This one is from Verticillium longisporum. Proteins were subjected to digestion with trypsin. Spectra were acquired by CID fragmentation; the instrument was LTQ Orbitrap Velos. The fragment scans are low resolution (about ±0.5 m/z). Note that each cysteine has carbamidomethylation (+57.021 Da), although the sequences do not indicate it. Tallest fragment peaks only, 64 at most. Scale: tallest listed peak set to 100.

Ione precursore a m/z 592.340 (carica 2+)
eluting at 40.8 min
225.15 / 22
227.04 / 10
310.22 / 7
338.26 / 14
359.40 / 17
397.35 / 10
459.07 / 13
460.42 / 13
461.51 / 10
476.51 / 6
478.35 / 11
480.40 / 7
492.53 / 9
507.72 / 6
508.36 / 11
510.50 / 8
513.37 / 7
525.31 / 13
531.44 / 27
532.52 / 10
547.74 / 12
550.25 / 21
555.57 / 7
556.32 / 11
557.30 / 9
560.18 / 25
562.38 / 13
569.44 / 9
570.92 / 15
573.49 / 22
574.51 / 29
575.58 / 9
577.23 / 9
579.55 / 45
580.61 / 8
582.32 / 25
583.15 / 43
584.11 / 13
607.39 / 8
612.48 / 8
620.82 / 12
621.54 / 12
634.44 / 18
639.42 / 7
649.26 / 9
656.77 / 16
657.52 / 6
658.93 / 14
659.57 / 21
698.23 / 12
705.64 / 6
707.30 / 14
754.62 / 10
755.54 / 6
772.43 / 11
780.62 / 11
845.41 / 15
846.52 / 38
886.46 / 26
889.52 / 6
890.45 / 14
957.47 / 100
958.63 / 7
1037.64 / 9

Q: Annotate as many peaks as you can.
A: 310.22 (y(2)) | 397.35 (y(3)) | 560.18 (y(4)) | 772.43 (y(6)) | 886.46 (y(7)) | 957.47 (y(8)) | 227.04 (b(2)) | 525.31 (b(5)) | 1037.64 (b(9)) | 508.36 (b(5)-NH3) | 607.39 (b(6)-NH3) | 846.52 (a(8)) | 583.15 (prec-H2O 2+) | 958.63 (y(8) isotope)

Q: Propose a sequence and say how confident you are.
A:
1) ILANLVYSYK [firm]

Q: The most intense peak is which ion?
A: m/z 957.47, ion y(8), the last 8 residues (ANLVYSYK), charge 1+.

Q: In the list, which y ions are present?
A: y2, y3, y4, y6, y7 and y8.

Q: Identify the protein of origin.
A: Proteasome subunit beta (HYQ45_010157, A0A8I2ZKB4), residues 153 to 162 (other genes whose proteins hold it: 2).

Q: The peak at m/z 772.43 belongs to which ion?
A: Peak m/z 772.43 -> y(6): the last 6 residues (LVYSYK), charge 1+.